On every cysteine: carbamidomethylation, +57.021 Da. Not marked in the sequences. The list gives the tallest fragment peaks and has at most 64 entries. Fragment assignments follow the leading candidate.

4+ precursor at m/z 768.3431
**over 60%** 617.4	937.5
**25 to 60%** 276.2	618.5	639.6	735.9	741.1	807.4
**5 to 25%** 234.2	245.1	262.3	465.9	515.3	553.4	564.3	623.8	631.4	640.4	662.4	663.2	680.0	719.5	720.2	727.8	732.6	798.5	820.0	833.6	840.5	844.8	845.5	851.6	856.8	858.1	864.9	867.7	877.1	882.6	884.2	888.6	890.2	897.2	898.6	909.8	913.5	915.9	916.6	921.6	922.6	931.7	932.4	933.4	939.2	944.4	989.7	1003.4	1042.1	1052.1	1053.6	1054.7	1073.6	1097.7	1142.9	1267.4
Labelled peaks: y2+ = 276.2, y5+ = 617.4, y6+ = 732.6, y9+ = 1053.6, y14++ = 856.8, y15++ = 913.5, y17++ = 1042.1, y18+++ = 741.1, y23+++ = 937.5, b2+ = 262.3, b11++ = 680.0, b14++ = 897.2, b2-NH3+ = 245.1, a2+ = 234.2, y5+ 13C = 618.5, y9+ 13C = 1054.7
Interpretation: NFM[Oxidation]QNSLHKEIHCHPQYGTDPEDTR
Reliability: high
Precursor mass error: -0.8 ppm
Intensity explained: 42%
Cleavages seen: 10 of 24
Precursor neutral mass: 3069.343 Da
Stretches of unproven order: N1-F2, M3-L7, K9-E10, H12-H14, P15-Q16, Y17-T19, P21-D23, T24-R25

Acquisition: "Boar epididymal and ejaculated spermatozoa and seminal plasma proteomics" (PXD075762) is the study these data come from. Sample species: Sus scrofa domesticus. Experimental condition: strain: Pietrain; material: epididymal spermatozoa; health: mature fertile; fraction: gel band 15; extract: SDS extraction, SDS-PAGE in-gel tryptic digest. The enzyme used for digestion was trypsin. Acquired on LTQ Orbitrap Velos with CID. Low-resolution MS/MS; allow 0.5 m/z on fragment masses.